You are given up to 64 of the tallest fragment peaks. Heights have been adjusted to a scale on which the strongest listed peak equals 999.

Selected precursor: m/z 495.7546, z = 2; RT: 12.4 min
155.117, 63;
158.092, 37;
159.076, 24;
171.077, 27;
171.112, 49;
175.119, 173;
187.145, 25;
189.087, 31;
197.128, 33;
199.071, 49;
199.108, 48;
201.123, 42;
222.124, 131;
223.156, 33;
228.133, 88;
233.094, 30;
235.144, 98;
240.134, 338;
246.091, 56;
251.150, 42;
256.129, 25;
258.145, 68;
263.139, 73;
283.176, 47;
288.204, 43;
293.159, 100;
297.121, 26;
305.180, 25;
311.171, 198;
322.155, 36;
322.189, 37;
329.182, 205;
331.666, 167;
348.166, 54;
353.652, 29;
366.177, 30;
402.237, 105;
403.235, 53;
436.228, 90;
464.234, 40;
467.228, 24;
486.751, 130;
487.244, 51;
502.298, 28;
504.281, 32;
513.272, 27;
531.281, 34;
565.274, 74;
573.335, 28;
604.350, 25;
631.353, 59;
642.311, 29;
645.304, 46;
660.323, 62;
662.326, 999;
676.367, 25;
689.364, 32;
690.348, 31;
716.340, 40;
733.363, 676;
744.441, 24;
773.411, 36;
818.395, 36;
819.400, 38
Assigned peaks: 662.326 (y5), 733.363 (y6), 240.134 (b2-H2O), 329.182 (b3), 311.171 (b3-H2O), 175.119 (y1), 331.666 (y5 2+), 486.751 (precursor-H2O 2+), 436.228 (y3), 565.274 (y4), 258.145 (b2), 487.244 (precursor-NH3 2+), 645.304 (y5-NH3), 716.340 (y6-NH3), 322.189 (y2), 158.092 (y1-NH3)
Sequence: EKAPENFR - near certain
Chemical formula: C43H67N13O14; Calculated monoisotopic mass: 989.4930 Da; Mass error: +1.6 ppm; Matched intensity: 61%; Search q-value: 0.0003; Observed mass: 989.495 Da

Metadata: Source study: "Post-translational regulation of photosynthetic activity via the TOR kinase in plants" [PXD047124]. Origin (species): Nicotiana benthamiana. Agroinfiltrated leaves; biotin-labelled proteins enriched on streptavidin beads, or GFP-fusions immunoprecipitated with anti-GFP nanobody beads; on-bead or S-trap trypsin digestion; C18 nanoLC, Q Exactive Plus positive mode, top-10 DDA. Sample conditions: material: leaf; treatment: biotin labelling; time: 30 min; extract: streptavidin enrichment of biotinylated proteins. Proteins were digested with trypsin. Peptides were fragmented with HCD.